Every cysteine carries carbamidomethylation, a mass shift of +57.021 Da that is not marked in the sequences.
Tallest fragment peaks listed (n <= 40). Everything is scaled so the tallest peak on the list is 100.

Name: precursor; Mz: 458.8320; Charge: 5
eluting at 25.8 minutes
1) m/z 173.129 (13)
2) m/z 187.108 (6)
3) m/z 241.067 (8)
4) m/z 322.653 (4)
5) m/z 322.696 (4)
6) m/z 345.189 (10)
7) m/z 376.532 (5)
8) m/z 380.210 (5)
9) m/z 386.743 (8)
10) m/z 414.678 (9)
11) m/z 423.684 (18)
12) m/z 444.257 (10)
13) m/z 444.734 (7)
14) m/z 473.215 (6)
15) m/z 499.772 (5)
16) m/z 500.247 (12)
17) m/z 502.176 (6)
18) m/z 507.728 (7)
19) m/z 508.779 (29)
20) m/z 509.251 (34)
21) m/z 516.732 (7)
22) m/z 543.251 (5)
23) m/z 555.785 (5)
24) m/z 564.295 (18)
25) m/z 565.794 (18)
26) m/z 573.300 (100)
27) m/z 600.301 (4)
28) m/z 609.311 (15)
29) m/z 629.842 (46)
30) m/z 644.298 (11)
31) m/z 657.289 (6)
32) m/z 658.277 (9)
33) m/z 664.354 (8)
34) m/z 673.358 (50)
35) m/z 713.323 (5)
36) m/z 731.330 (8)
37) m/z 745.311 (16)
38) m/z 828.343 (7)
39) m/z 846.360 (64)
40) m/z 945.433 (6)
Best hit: TSRPSDSDVSLEEDREALRK [99%]
Chemical formula: C92H156N30O38
Calculated mass: 2289.1197 Da
Mass error: +1.7 ppm
Bonds covered: 10 of 19
Organism: Homo sapiens
Measured neutral mass: 2289.124 Da
Assignments:
mz,ion
386.743,y6 2+
444.257,y7 2+
508.779,y8 2+
573.300,y9 2+
629.842,y10 2+
673.358,y11 2+
345.189,b3
644.298,b6
322.653,b6 2+
731.330,b7
846.360,b8
423.684,b8 2+
945.433,b9
473.215,b9 2+
516.732,b10 2+
499.772,y8-H2O 2+
564.295,y9-H2O 2+
664.354,y11-H2O 2+
713.323,b7-H2O
828.343,b8-H2O
414.678,b8-H2O 2+
507.728,b10-H2O 2+
187.108,internal VS
502.176,internal PSDSD

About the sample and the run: The sample material stems from Homo sapiens. How were the ions fragmented? By HCD.